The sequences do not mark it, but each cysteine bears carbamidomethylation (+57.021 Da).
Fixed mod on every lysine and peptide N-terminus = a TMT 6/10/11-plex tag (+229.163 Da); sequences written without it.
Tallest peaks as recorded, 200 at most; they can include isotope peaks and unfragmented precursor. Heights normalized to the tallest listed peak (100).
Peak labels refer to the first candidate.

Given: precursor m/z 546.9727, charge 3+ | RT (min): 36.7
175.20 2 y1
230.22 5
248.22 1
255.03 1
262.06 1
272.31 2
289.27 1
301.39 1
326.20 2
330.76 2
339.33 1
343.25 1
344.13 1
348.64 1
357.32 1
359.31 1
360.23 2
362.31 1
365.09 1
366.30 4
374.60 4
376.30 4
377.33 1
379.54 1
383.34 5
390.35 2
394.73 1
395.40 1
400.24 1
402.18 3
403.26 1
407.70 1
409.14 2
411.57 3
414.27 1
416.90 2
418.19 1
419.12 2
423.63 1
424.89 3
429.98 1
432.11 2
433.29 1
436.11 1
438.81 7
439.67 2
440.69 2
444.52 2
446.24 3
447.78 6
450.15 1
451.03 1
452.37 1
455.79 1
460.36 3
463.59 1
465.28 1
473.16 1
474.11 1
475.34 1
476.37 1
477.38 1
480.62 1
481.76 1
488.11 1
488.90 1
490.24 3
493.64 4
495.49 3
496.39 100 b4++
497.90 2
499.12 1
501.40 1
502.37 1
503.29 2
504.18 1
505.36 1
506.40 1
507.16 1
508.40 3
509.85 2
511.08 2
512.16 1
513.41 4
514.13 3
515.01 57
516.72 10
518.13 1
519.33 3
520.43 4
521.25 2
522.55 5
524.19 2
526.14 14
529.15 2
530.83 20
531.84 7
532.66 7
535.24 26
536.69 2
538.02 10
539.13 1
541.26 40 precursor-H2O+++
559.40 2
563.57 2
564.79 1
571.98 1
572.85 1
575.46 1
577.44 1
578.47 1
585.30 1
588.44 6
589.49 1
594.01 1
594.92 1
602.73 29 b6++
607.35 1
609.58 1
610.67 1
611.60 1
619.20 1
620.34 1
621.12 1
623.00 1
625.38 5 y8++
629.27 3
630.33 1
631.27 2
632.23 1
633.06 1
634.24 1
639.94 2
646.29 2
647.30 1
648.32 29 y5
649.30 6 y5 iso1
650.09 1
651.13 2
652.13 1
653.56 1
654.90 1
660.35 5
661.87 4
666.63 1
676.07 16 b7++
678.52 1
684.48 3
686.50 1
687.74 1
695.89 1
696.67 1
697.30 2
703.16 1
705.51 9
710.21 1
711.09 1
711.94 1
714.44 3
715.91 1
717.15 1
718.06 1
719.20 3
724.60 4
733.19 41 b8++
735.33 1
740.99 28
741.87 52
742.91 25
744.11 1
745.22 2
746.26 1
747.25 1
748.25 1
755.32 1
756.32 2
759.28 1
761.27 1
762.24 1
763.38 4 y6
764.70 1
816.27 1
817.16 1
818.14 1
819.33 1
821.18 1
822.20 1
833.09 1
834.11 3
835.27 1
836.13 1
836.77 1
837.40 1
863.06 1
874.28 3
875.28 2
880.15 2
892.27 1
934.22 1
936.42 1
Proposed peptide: CKEDVIFNR, 98%
Calculated monoisotopic mass: 1637.8965 Da
Mass error: -0.1 ppm
Cleavages seen: 6 of 8
Species: Homo sapiens

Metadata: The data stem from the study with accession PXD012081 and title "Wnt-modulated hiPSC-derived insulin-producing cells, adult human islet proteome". The biological material was derived from Homo sapiens. Sample conditions: run type: fraction series; material: hiPSC-derived pancreatic endocrine cells and adult pancreatic islets (mixed in TMT pool); extract: basic pH reversed-phase peptide fraction. The peptides result from digestion with trypsin. MS2 spectra: CID, acquired on Orbitrap Fusion. MS2 resolution: low (0.5 m/z tolerance).